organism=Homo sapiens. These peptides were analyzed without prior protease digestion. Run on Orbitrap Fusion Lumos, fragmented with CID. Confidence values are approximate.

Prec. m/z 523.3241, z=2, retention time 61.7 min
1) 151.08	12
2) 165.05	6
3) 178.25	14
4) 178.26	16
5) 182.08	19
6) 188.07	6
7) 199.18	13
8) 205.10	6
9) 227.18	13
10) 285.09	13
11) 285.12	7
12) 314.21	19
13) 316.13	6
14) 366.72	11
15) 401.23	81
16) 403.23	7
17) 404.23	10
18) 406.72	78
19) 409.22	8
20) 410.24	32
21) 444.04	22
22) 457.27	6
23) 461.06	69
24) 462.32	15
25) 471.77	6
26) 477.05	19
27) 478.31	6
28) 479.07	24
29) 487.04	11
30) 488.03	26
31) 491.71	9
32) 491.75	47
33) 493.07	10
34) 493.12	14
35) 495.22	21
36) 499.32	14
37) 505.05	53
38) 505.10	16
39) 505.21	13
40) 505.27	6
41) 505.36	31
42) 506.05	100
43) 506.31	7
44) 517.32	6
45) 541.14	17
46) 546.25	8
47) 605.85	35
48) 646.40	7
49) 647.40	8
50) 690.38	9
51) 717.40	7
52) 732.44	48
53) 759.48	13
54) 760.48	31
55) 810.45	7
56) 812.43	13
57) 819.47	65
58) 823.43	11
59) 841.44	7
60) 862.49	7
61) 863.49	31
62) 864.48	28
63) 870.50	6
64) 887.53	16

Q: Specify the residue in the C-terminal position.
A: Y, that is, tyrosine.

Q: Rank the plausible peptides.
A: LLSPILARY
Posterior probability: 99%

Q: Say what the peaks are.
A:
182.08 → y1
199.18 → a2
227.18 → b2
314.21 → b3
366.72 → y6++
401.23 → y7-H2O++
409.22 → y3
410.24 → y7++
732.44 → y6
819.47 → y7

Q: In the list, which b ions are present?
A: b2 and b3.

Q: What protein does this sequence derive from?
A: Deubiquitinating protein VCPIP1 (VCPIP1, Q96JH7), residues 129 to 137.

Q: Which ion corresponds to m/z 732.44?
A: The ion observed at m/z 732.44 is y6. It represents the last 6 residues (PILARY), charge 1+.

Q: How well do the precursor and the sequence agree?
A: Error +0.5 ppm vs. calculated m/z 523.3239.